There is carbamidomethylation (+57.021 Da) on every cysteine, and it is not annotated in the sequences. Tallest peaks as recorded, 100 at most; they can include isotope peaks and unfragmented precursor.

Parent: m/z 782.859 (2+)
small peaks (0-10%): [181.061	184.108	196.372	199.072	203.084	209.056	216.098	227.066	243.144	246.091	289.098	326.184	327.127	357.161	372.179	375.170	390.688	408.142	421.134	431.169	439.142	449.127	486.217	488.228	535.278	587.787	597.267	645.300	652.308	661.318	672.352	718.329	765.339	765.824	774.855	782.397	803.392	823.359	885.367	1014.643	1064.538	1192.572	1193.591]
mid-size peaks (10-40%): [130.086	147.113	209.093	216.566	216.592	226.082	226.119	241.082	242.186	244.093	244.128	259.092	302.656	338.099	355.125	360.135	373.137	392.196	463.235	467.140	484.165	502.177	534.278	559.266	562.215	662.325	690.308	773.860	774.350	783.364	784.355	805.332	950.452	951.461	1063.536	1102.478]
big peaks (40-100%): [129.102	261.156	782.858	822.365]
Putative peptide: ENEELKCQAAMNK
How sure: 99%
Mods: only the fixed ones
Monoisotopic mass: 1563.7021 Da
Backbone bonds with an ion: 12 of 12
Protein match: Vesicle associated membrane protein vamp (EmuJ_001122200, A0A068YJK7)
Neutral mass: 1563.703 Da
Peak identities: 129.102 = y1-H2O; 261.156 = y2; 822.365 = y7; 782.858 = parent²⁺; 147.113 = y1; 950.452 = y8; 226.082 = b2-H2O; 244.093 = b2; 392.196 = y3; 463.235 = y4; 355.125 = b3-H2O; 484.165 = b4-H2O; 1063.536 = y9; 773.860 = parent-H2O²⁺; 373.137 = b3; 244.128 = y2-NH3; 534.278 = y5; 502.177 = b4; 774.350 = parent-NH3²⁺; 130.086 = y1-NH3; 360.135 = internal-CQA; 259.092 = internal-EE; 951.461 = y8+i; 783.364 = parent²⁺+i; 662.325 = y6; 242.186 = internal-LK; 241.082 = internal-EE-H2O; 805.332 = y7-NH3; 1102.478 = b9; 431.169 = internal-CQAA; 1192.572 = y10; 488.228 = internal-KCQA; 289.098 = internal-CQ; 243.144 = y2-H2O; 203.084 = internal-AM; 486.217 = internal-NEEL; 587.787 = y10-H2O²⁺; 1064.538 = y9+i; 375.170 = y3-NH3; 652.308 = y11-H2O²⁺; 661.318 = y11²⁺; 774.855 = parent-NH3²⁺+i; 246.091 = internal-MN; 718.329 = y12²⁺; 216.098 = a2; 535.278 = y5+i; 645.300 = y6-NH3; 372.179 = b6²⁺; 885.367 = b7-H2O; 227.066 = b2-NH3

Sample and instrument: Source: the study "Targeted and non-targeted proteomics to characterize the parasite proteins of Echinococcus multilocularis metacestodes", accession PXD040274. Species sampled: Echinococcus multilocularis. Recorded for this sample: material: metacestode vesicle tissue; method: nanoLC C18, Q Exactive, data-dependent label-free. Peptides were generated by digestion with trypsin. Fragmented using HCD.